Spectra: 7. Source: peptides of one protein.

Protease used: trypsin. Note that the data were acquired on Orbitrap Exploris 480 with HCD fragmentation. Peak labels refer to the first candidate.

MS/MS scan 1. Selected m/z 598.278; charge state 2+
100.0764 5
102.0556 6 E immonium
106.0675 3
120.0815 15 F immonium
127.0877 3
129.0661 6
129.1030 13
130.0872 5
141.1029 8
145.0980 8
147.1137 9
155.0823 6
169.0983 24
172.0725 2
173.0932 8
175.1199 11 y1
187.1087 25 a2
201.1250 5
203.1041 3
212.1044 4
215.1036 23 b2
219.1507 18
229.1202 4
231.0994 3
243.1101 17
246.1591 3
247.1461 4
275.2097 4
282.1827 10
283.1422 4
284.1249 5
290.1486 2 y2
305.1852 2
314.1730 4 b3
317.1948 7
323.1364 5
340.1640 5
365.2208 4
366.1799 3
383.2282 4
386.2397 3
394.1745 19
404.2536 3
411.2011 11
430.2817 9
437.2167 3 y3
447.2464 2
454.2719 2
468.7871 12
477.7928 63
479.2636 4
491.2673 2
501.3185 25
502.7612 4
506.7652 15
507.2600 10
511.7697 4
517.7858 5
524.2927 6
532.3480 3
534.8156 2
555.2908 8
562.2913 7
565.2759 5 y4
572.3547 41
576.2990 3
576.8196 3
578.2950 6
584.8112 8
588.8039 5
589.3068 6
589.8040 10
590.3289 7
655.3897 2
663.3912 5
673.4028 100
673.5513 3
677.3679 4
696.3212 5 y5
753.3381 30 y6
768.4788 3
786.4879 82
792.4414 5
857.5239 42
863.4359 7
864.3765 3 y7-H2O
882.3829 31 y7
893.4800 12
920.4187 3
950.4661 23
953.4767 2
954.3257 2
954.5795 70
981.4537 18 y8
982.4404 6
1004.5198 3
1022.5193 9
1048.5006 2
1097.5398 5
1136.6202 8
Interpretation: DVVEGMQFDR, probability 99%

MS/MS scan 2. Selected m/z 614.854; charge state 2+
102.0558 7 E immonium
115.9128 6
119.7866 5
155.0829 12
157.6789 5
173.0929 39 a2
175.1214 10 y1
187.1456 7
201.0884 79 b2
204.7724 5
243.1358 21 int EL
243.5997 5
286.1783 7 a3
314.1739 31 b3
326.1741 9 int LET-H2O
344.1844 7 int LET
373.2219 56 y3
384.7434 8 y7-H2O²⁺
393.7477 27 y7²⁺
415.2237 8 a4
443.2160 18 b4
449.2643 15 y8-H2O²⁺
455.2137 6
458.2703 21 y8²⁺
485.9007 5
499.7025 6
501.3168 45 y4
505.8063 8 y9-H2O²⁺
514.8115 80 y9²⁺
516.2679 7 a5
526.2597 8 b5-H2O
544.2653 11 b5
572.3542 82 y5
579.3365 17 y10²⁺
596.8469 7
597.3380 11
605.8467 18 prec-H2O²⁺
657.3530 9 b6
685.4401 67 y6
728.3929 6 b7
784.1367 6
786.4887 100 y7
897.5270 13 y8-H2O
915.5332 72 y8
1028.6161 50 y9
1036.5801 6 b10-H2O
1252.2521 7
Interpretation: AELETLAKPTR, probability 99%

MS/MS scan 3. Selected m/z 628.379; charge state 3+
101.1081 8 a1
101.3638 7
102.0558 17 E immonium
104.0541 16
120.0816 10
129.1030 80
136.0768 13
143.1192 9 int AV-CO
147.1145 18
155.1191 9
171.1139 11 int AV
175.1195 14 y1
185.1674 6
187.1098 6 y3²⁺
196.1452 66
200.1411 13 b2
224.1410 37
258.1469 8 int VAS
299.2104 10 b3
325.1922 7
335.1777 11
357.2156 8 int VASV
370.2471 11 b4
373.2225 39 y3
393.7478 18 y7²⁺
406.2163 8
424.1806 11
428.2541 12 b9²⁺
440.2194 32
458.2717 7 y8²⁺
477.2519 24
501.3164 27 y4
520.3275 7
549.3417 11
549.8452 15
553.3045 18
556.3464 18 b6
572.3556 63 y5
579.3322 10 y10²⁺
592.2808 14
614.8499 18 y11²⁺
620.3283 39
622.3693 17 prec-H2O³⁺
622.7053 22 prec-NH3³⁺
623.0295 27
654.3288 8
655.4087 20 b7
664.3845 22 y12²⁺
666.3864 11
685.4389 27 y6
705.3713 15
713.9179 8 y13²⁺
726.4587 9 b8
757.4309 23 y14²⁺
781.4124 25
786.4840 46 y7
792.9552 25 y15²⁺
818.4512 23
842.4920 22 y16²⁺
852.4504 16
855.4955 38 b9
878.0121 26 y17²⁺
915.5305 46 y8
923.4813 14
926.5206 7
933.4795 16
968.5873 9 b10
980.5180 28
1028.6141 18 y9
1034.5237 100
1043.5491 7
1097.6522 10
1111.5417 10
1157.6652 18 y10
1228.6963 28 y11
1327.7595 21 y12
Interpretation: KAVASVVAELETLAKPTR, probability 90%

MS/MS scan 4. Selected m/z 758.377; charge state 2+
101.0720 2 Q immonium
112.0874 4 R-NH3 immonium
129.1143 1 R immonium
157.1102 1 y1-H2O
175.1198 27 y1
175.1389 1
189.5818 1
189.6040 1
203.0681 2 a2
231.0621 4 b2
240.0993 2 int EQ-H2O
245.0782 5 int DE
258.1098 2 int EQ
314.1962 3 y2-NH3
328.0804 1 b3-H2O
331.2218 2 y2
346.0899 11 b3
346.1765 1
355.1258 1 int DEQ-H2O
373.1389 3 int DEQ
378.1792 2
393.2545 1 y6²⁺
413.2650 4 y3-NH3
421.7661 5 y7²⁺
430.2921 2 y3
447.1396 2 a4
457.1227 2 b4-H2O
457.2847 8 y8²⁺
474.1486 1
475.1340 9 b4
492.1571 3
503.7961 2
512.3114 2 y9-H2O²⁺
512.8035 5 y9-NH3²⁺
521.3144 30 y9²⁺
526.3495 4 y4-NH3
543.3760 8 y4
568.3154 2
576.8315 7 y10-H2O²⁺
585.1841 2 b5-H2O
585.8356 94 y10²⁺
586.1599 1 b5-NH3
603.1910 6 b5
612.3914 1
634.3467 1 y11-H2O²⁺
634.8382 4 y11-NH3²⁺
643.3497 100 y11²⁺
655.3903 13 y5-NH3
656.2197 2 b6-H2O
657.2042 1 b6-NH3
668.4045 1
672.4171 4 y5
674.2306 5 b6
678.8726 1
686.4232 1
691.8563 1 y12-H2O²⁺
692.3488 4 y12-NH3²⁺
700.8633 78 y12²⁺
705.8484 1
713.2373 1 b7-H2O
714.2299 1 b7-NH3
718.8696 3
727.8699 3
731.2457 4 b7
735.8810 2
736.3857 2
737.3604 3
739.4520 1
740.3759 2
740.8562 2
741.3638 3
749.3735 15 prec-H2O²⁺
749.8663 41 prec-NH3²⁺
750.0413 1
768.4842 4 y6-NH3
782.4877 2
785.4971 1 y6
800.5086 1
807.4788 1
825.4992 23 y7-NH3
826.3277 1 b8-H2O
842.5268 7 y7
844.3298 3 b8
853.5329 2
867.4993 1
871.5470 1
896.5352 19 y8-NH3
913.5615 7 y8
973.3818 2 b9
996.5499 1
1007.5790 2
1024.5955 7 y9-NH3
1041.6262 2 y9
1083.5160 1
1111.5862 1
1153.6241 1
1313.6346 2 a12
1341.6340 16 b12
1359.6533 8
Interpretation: DDDEQAGIEIVRR, probability 99%

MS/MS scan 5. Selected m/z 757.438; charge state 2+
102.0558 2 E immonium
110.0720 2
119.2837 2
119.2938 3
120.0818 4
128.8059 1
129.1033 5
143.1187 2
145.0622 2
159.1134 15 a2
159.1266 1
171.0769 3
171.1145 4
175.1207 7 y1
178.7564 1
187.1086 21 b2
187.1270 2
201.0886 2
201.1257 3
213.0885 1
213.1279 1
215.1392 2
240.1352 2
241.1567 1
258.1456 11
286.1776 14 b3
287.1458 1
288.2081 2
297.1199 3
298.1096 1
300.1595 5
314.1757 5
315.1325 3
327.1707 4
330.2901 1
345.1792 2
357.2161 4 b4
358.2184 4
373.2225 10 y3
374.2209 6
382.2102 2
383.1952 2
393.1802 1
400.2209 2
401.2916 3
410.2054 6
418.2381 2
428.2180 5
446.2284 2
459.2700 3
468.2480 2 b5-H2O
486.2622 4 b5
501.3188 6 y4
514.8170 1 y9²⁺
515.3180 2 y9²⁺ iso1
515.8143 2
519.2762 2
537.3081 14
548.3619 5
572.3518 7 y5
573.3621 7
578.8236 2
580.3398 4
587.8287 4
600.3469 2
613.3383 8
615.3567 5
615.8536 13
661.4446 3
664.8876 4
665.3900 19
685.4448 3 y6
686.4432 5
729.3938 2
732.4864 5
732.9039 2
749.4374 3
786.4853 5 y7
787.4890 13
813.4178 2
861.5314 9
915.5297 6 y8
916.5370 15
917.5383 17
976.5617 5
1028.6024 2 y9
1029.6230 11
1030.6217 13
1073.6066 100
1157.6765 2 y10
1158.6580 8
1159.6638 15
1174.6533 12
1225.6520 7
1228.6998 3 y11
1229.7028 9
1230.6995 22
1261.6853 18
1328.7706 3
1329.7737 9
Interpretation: SVVAELETLAKPTR, probability 99%

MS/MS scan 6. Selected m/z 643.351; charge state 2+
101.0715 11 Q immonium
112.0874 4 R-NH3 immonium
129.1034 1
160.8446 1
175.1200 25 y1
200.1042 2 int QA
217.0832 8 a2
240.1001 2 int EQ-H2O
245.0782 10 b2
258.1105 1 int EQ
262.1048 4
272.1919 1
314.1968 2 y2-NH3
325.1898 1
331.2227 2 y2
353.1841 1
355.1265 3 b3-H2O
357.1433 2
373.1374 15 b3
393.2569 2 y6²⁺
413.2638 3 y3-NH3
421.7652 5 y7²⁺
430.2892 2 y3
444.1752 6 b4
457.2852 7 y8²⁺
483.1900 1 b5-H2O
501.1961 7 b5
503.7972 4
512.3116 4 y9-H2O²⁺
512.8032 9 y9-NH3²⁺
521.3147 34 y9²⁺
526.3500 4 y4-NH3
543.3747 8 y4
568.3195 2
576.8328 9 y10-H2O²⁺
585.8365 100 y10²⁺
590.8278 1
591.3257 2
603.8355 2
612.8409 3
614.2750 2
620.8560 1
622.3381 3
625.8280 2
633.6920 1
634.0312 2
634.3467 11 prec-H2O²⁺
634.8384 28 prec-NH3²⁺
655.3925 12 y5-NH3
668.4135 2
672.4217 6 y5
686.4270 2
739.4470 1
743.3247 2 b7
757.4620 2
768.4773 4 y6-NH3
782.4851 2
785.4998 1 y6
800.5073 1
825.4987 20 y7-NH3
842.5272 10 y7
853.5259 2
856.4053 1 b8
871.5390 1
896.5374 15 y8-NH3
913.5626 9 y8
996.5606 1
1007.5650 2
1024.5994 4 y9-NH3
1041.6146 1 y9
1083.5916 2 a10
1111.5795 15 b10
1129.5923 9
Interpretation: DEQAGIEIVRR, probability 99%

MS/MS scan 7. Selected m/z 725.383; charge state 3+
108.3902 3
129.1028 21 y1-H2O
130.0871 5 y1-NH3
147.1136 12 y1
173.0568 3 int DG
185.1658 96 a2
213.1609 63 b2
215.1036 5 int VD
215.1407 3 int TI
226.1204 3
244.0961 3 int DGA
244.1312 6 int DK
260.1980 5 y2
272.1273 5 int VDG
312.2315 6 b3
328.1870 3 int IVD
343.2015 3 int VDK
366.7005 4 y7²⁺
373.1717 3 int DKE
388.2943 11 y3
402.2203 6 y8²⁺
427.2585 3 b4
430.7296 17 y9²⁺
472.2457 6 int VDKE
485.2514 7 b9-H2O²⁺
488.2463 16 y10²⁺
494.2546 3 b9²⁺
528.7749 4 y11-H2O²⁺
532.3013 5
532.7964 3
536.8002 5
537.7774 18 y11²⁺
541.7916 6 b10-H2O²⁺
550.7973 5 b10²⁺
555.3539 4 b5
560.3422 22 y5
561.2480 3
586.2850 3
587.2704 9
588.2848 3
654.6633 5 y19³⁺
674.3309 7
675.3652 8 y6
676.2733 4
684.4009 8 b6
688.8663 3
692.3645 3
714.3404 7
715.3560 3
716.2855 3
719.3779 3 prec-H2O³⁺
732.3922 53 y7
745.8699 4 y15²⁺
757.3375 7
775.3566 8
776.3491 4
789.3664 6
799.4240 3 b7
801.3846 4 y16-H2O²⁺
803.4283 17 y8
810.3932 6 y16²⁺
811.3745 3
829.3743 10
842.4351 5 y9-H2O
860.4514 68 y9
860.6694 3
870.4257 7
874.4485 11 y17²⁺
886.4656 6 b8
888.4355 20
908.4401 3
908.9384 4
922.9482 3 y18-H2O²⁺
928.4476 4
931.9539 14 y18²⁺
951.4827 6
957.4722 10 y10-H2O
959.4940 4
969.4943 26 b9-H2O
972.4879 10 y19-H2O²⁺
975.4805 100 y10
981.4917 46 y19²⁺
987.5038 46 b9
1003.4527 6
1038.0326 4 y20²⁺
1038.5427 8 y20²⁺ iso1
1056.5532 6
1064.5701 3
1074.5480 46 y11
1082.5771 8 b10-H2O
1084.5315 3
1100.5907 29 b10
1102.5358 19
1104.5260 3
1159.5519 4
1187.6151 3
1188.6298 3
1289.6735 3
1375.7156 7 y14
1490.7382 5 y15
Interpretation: VIVDKEN(deam)STIVDGAGDGDKIK, probability 99%

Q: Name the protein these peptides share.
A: Chaperonin GroEL (groL, A0A4V0YRB5, Solidesulfovibrio carbinolicus).

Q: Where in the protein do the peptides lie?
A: KAVASVVAELETLAKPTR (122-139), SVVAELETLAKPTR (126-139), AELETLAKPTR (129-139), DVVEGMQFDR (188-197), VIVDKENSTIVDGAGDGDKIK (323-343), DDDEQAGIEIVRR (433-445), DEQAGIEIVRR (435-445).

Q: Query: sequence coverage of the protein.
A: 11% of the protein: 62 of 546 residues.